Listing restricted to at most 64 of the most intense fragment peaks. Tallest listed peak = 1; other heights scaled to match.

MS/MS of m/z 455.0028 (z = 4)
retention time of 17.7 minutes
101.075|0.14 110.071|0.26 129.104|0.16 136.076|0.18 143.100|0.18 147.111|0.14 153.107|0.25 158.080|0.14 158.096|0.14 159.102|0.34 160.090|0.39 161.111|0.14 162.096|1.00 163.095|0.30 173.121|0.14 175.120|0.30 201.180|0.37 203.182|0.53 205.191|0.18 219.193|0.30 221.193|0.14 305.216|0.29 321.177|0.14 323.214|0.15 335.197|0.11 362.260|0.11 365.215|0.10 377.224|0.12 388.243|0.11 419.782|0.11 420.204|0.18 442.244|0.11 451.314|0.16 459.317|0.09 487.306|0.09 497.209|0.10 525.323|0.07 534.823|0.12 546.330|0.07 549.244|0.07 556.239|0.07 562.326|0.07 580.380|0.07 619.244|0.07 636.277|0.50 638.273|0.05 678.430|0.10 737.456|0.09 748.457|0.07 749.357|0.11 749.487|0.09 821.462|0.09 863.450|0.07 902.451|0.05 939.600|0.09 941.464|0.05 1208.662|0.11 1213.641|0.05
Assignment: [+304.2054]-TK[+304.2054]TEISEMNR
Reliability: 0.99
Chemical formula: C62[13C]14H133N21[15N]2O25S | Precursor error: -8.4 ppm | Intensity explained: 16% | Bond coverage: 7 of 9 | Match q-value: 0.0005 | From protein: Keratin, type II cytoskeletal 8 (KRT8, A0ABI8AMH6) | Location: 348-357
Fragment ions: y1 175.120; b2²⁺ 419.782; y3 420.204; b4²⁺ 534.823; y4 549.244; y5-NH3 619.244; y5 636.277; y6 749.357; b3 939.600

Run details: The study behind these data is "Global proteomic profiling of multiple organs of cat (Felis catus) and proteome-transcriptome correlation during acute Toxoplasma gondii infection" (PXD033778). Taxon: Felis catus. Enzymatic digestion was performed using trypsin. These spectra were measured on TripleTOF 5600.